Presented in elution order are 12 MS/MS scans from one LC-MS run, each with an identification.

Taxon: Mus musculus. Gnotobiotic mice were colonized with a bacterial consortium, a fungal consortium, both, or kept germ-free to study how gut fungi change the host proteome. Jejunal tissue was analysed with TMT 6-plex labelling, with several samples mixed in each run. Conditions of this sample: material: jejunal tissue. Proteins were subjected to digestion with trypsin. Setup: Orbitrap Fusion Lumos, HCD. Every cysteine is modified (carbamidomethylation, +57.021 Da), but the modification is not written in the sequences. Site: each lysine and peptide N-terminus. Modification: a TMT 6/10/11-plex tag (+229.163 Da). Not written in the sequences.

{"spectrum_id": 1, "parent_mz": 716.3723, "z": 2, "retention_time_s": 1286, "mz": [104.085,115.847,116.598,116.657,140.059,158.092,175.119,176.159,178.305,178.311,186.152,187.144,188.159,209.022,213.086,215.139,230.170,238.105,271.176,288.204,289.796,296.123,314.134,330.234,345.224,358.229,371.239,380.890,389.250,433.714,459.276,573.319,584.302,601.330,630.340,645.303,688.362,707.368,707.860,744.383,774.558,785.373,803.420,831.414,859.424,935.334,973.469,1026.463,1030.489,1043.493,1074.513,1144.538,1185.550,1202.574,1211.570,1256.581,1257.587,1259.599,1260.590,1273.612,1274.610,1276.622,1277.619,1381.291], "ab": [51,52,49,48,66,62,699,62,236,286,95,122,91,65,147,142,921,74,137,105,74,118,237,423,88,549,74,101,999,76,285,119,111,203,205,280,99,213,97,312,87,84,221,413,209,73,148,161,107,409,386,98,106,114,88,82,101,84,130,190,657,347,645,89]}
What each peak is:
y1	175.119
y2	288.204
y3	389.250
y5	601.330
y6	688.362
y8	859.424
y9	973.469
y10	1074.513
b1	358.229
b2	459.276
b3	573.319
b4	630.340
b5	744.383
b6	831.414
b8	1043.493
b9	1144.538
y1-NH3	158.092
y2-NH3	271.176
y3-H2O	371.239
y5-NH3	584.302
y7-NH3	785.373
b8-NH3	1026.463
a1	330.234
a6	803.420
precursor-H2O++	707.368
precursor-NH3++	707.860
internal TL-CO	187.144
internal PD	213.086
internal TL	215.139
internal PDT-H2O	296.123
internal PDT	314.134
cleaved tag	230.170
Candidate sequences:
1. QTNGNSPDTLR, probability 0.99
Explained intensity: 64%
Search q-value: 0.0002
Species: Mus musculus
Peptide ends: one end was not made by the enzyme

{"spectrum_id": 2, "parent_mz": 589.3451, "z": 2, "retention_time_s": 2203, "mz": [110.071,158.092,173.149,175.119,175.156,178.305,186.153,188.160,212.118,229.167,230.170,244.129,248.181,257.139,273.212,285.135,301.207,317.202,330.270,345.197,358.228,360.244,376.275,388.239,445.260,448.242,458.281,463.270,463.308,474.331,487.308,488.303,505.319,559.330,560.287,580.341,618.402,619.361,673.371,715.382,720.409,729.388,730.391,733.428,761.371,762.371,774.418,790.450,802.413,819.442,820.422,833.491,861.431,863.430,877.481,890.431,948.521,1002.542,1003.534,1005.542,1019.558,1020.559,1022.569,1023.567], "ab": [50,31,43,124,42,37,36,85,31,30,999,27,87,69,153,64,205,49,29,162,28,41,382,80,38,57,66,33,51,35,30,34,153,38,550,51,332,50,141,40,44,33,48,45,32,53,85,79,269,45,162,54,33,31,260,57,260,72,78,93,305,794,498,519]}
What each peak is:
y1	376.275
y2	505.319
y3	618.402
y4	733.428
y5	790.450
y6	877.481
b1	301.207
b2	388.239
b3	445.260
b4	560.287
b5	673.371
b6	802.413
y2-H2O	487.308
a1	273.212
a2	360.244
a6	774.418
precursor-H2O++	580.341
cleaved tag	230.170
Candidate sequences:
1. ASGDLEK, probability 0.99
Explained intensity: 46%
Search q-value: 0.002
Species: Mus musculus
Peptide ends: one end was not made by the enzyme

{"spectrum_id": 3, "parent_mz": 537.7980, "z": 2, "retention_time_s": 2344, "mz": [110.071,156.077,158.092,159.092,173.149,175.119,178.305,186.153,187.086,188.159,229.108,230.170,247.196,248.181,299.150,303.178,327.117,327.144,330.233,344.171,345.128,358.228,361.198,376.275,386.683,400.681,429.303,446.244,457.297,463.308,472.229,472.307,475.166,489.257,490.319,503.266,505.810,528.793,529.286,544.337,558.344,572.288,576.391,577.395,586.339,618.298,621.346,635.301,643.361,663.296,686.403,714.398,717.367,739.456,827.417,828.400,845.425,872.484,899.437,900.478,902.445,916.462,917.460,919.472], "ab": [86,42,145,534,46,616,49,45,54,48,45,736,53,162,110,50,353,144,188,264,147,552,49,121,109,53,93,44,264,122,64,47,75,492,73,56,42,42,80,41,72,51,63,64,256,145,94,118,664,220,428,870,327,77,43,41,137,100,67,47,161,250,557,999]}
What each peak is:
y1	175.119
y2	361.198
y4	489.257
y5	618.298
y6	717.367
b1	358.228
b2	457.297
b3	586.339
b4	643.361
b5	714.398
b6	900.478
y1-NH3	158.092
y2-NH3	344.171
y4-NH3	472.229
a1	330.233
a2	429.303
a3	558.344
a5	686.403
a6	872.484
precursor-H2O++	528.793
precursor-NH3++	529.286
imm W	159.092
cleaved tag	230.170
Candidate sequences:
1. QVEGAWR, probability 0.99
Explained intensity: 58%
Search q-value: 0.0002
Species: Mus musculus
Peptide ends: one end was not made by the enzyme

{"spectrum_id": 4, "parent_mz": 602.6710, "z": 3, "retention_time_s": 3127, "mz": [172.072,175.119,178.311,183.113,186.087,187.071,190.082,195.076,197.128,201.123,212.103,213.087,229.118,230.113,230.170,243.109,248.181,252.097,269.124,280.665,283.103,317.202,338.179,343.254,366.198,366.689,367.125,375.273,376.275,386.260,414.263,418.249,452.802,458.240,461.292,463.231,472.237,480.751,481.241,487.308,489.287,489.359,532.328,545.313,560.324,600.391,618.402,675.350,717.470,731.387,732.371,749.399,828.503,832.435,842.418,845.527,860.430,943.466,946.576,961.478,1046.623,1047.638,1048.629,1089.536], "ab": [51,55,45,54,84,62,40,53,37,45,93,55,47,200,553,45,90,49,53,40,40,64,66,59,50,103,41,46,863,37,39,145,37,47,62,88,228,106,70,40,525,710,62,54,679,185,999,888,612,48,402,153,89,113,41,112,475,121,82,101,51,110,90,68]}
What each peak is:
y1	376.275
y2	489.359
y3	618.402
y4	717.470
y5	845.527
y6	946.576
b1	317.202
b2	418.249
b3	489.287
b4	560.324
b5	675.350
b6	732.371
b7	860.430
b8	961.478
b9	1089.536
y3-H2O	600.391
y5-NH3	828.503
y5-H2O++	414.263
b7-H2O	842.418
b8-H2O	943.466
a3	461.292
a4	532.328
a7	832.435
internal GQ	186.087
internal AD	187.071
internal VE-CO	201.123
internal QT-H2O	212.103
internal VE	229.118
internal QT	230.113
cleaved tag	230.170
Candidate sequences:
1. STAADGQTQVEIK, probability 0.99
Explained intensity: 79%
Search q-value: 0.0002
Species: Mus musculus
Peptide ends: one end was not made by the enzyme

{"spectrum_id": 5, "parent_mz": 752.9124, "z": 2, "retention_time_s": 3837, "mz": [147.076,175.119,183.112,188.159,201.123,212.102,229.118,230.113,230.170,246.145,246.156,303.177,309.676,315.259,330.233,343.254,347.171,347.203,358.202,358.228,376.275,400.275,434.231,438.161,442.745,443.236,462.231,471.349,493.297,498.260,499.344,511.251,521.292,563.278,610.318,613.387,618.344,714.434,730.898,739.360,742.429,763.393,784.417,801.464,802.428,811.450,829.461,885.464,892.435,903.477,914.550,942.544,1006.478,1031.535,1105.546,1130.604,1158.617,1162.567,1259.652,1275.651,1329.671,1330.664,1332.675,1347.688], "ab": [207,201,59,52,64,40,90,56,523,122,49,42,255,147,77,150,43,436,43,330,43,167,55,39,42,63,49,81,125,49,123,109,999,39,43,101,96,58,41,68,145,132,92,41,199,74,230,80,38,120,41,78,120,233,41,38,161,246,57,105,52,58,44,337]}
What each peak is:
y1	175.119
y2	246.156
y3	347.203
y4	462.231
y5	563.278
y7	763.393
y8	892.435
y9	1006.478
y10	1105.546
y11	1162.567
b1	343.254
b2	400.275
b3	499.344
b4	613.387
b5	742.429
b6	829.461
b7	942.544
b9	1158.617
b6-H2O	811.450
a1	315.259
a3	471.349
a5	714.434
a6	801.464
a7	914.550
cleaved tag	230.170
Candidate sequences:
1. LGVNESLTDTAR, probability 0.99
Explained intensity: 43%
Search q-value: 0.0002
Species: Mus musculus
Peptide ends: one end was not made by the enzyme

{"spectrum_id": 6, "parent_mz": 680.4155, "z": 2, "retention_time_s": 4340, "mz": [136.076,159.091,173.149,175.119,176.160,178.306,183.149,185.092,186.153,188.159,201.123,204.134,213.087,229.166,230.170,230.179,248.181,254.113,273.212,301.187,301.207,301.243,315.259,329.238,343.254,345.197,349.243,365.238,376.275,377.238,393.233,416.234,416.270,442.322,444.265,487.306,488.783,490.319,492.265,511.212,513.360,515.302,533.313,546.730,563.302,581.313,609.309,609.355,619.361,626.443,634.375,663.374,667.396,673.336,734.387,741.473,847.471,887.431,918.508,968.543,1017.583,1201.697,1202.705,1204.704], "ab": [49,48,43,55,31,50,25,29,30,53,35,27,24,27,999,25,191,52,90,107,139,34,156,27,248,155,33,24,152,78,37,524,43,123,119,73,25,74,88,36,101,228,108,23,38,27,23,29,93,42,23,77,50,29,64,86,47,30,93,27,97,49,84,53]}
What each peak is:
y1	376.275
y2	490.319
y3	619.361
y4	734.387
y5	847.471
y6	918.508
y7	1017.583
b1	343.254
b2	442.322
b3	513.360
b4	626.443
b5	741.473
a1	315.259
cleaved tag	230.170
Candidate sequences:
1. IVALDENK, probability 0.99
Explained intensity: 42%
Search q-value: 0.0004
Species: Mus musculus
Peptide ends: one end was not made by the enzyme

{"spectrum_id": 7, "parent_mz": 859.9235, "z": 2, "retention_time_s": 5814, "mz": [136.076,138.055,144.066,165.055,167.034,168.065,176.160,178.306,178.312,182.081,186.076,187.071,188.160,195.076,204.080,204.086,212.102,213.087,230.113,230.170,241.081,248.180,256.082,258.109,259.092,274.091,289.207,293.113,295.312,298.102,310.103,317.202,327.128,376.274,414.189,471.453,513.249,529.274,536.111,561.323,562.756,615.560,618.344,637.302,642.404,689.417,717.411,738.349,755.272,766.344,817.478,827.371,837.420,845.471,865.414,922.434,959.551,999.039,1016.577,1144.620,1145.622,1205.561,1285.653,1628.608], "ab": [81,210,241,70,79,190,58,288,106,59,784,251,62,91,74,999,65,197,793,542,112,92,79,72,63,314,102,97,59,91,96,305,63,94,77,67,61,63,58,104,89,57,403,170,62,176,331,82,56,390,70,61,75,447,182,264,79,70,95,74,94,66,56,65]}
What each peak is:
y2	230.113
b1	317.202
b3	561.323
b4	618.344
b5	717.411
b6	845.471
b9	1144.620
y2-H2O	212.102
y2-NH3	213.087
y3-NH3	327.128
a1	289.207
a5	689.417
a6	817.478
internal GEA	258.109
internal PFGVQ	529.274
cleaved tag	230.170
b9 13C	1145.622
Candidate sequences:
1. SPFGVQIGEACNPN, probability 0.99
Explained intensity: 36%
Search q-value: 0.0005
Species: Mus musculus
Peptide ends: one end was not made by the enzyme

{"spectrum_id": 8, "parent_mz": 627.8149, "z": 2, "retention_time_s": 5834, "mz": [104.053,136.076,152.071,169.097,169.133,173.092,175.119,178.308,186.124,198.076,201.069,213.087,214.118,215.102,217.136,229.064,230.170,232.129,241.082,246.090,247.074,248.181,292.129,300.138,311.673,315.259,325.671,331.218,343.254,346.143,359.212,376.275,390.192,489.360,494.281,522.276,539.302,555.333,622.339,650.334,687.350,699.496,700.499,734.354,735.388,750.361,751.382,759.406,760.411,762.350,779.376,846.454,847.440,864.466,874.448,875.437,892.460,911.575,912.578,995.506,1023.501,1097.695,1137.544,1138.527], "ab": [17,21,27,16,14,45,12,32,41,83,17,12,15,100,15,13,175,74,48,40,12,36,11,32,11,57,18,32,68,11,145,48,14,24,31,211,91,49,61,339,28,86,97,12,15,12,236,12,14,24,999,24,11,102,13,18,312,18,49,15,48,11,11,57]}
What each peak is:
y2	232.129
b1	359.212
b2	522.276
b3	650.334
b4	779.376
b5	892.460
b6	1023.501
b7	1137.544
y2-H2O	214.118
y2-NH3	215.102
y3-NH3	346.143
b4-NH3	762.350
b5-H2O	874.448
b5-NH3	875.437
a1	331.218
a2	494.281
a3	622.339
a4	751.382
a5	864.466
a6	995.506
internal MN	246.090
internal YQ	292.129
imm M	104.053
imm Y	136.076
cleaved tag	230.170
Candidate sequences:
1. EYQELMNV, probability 0.99
Explained intensity: 70%
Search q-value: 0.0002
Peptide ends: one end was not made by the enzyme

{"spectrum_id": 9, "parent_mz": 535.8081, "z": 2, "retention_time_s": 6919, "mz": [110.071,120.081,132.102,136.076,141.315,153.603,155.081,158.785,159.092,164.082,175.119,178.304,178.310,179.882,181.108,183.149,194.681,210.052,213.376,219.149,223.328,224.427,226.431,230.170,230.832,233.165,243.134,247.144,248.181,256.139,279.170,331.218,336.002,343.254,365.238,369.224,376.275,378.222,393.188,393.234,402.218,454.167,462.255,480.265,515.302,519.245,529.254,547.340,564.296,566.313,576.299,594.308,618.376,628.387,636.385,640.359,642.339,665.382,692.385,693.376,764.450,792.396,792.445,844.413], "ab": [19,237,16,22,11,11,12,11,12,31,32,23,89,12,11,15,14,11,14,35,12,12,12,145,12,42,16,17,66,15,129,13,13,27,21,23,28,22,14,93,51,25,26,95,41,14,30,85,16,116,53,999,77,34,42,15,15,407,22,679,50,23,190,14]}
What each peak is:
y1	132.102
y2	279.170
b1	393.234
b2	480.265
b3	594.308
b4	693.376
b5	792.445
b2-H2O	462.255
b3-H2O	576.299
a1	365.238
a3	566.313
a4	665.382
a5	764.450
internal VF-CO	219.149
internal VF	247.144
imm F	120.081
imm Y	136.076
cleaved tag	230.170
Candidate sequences:
1. YSNVVFL, probability 0.99
Explained intensity: 74%
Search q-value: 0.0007
Species: Mus musculus
Peptide ends: one end was not made by the enzyme

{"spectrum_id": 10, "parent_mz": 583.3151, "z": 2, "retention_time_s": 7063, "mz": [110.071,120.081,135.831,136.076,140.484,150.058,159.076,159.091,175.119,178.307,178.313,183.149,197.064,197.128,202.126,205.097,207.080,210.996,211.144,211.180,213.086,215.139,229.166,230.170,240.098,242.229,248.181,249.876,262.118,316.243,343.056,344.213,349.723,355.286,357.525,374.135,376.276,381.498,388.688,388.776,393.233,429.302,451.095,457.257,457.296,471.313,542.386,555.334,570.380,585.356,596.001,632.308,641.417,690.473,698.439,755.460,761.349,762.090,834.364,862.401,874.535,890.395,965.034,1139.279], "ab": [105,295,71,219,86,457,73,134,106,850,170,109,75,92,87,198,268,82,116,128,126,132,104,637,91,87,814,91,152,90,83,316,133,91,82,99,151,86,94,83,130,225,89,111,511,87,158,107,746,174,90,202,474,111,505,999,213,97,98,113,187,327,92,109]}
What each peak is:
y1	150.058
y2	207.080
b1	344.213
b2	457.296
b3	570.380
b4	641.417
b5	698.439
b6	755.460
a2	429.302
a3	542.386
internal GGF	262.118
imm F	120.081
cleaved tag	230.170
Candidate sequences:
1. NLLAGGFGGM, probability 0.99
Explained intensity: 43%
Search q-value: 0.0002
Species: Mus musculus
Peptide ends: one end was not made by the enzyme

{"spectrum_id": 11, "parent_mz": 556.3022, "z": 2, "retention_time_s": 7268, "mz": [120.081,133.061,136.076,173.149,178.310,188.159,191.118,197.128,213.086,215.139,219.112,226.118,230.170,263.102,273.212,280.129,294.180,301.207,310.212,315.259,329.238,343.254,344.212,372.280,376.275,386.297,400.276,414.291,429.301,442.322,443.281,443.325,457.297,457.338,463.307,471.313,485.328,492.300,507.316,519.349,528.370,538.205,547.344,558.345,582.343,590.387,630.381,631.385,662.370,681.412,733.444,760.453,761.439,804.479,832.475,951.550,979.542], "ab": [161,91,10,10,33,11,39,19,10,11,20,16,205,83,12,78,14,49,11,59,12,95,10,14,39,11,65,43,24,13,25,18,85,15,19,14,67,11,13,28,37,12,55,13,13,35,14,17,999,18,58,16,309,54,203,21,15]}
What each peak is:
y1	133.061
y2	280.129
b1	343.254
b2	400.276
b3	547.344
b4	662.370
b5	761.439
b6	832.475
b7	979.542
y2-NH3	263.102
a1	315.259
a2	372.280
a3	519.349
a5	733.444
a6	804.479
a7	951.550
internal AF-CO	191.118
internal AF	219.112
imm F	120.081
cleaved tag	230.170
Candidate sequences:
1. LGFDVAFN, probability 0.99
Explained intensity: 77%
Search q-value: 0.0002
Species: Mus musculus
Peptide ends: one end was not made by the enzyme

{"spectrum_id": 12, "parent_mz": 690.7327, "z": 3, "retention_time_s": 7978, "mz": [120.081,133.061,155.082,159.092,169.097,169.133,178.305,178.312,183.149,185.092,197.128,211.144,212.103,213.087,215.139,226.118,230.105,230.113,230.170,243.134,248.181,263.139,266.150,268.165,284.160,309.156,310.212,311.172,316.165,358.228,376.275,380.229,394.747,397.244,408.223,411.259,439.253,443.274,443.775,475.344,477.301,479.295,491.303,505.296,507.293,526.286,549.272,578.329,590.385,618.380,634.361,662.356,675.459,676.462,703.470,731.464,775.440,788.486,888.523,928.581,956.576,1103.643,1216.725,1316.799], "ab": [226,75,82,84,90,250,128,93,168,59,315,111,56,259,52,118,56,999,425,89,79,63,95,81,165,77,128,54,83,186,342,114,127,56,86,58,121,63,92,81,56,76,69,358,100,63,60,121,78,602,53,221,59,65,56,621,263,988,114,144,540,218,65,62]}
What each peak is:
y1	133.061
y2	230.113
b1	358.228
b2	505.296
b3	618.380
b4	731.464
b5	788.486
b7	956.576
b8	1103.643
b9	1216.725
y2-H2O	212.103
y2-NH3	213.087
a2	477.301
a3	590.385
a4	703.470
a7	928.581
internal GP	155.082
internal PA	169.097
internal PV-CO	169.133
internal SP	185.092
internal PV	197.128
internal LE-CO	215.139
internal GPA	226.118
internal LE	243.134
internal VSP-H2O	266.150
internal LGP	268.165
internal VSP	284.160
internal PVL	310.212
internal PAF	316.165
internal LVSP	397.244
internal PVLE	439.253
imm F	120.081
cleaved tag	230.170
Candidate sequences:
1. QFLLGPAFLVSPVLEPN, probability 0.99
Explained intensity: 71%
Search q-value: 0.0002
Species: Mus musculus
Peptide ends: one end was not made by the enzyme